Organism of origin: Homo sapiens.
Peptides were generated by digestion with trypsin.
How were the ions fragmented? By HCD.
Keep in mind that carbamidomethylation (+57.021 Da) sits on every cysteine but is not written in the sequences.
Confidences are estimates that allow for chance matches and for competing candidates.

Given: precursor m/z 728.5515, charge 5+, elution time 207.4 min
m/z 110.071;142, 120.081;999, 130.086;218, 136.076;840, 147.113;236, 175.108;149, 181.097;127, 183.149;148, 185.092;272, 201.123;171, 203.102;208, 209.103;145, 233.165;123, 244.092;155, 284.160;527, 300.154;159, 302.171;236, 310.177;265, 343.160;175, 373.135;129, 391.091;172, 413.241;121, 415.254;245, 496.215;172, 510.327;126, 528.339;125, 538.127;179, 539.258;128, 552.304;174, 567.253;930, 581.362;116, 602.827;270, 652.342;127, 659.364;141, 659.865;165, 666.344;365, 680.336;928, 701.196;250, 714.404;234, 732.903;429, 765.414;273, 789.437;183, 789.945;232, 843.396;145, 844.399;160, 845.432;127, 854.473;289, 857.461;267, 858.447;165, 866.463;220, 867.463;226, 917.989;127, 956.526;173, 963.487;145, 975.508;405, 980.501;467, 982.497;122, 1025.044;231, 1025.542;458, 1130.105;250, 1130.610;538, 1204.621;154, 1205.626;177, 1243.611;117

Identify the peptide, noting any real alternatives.
HATGEAIYCDDM[+15.9949]PLVDQELFLTFVTSSRAHAK
Estimated probability: 0.99

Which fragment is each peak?
110.07 → H immonium
120.08 → F immonium
130.09 → y1-NH3+
136.08 → Y immonium
147.11 → y1+
201.12 → y2-NH3+
209.10 → b2+
244.09 → internal DQ
343.16 → internal VDQ
373.14 → internal DQE
391.09 → internal CDD
496.22 → b5+
538.13 → internal CDDM[+15.9949]
539.26 → a6+
552.30 → y10++
567.25 → b6+
602.83 → y11++
652.34 → y6-NH3+
659.36 → y12++
659.87 → y12++ iso1
680.34 → b7+
732.90 → y13++
789.44 → y14++
789.95 → y14++ iso1
843.40 → b8+
857.46 → y8+
917.99 → y16++
956.53 → y9+
975.51 → y17++
1025.04 → y18++
1025.54 → y18++ iso1
1130.11 → y20++
1130.61 → y20++ iso1

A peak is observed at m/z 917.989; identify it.
The signal at m/z 917.989 is annotated y16++: the last 16 residues (QELFLTFVTSSRAHAK), charge 2+.

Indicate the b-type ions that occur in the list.
b2, b5, b6, b7 and b8.